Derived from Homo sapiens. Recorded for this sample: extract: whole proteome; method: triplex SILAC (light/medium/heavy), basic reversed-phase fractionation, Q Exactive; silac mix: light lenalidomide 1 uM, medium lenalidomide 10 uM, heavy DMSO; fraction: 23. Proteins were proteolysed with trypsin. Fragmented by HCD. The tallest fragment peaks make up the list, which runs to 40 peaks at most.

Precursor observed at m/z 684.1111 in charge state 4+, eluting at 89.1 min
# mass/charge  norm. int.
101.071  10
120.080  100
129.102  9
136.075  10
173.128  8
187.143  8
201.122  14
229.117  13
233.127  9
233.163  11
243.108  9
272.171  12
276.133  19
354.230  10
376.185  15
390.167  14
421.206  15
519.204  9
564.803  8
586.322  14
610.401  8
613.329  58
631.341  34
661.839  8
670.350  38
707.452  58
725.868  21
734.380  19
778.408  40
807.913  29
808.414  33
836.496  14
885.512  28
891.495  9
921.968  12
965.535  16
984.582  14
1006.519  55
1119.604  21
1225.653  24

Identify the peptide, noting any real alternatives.
KYEPIFLDIFQNPYEEPPKLPR (very strong)

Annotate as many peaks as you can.
101.071 Imm-Q, 120.080 Imm-F, 136.075 Imm-Y, 201.122 internal LD-28, 229.117 internal LD, 243.108 internal QN, 272.171 y2, 276.133 internal FQ, 354.230 y6^2, 376.185 internal FLD, 390.167 internal YEP, 421.206 b3, 519.204 internal PYEE, 564.803 y9^2, 586.322 internal PIFLD, 610.401 y5, 613.329 y10^2, 631.341 b5, 661.839 y11-17^2, 670.350 y11^2, 707.452 y6, 725.868 y12-17^2, 734.380 y12^2, 778.408 b6, 807.913 y13^2, 808.414 y13^2 isotope, 836.496 y7, 891.495 b7, 921.968 y15^2, 965.535 y8, 1006.519 b8, 1119.604 b9, 1225.653 y10

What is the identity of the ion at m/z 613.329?
m/z 613.329, ion y10^2, the last 10 residues (PYEEPPKLPR), charge 2+.

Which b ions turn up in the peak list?
b3, b5, b6, b7, b8 and b9.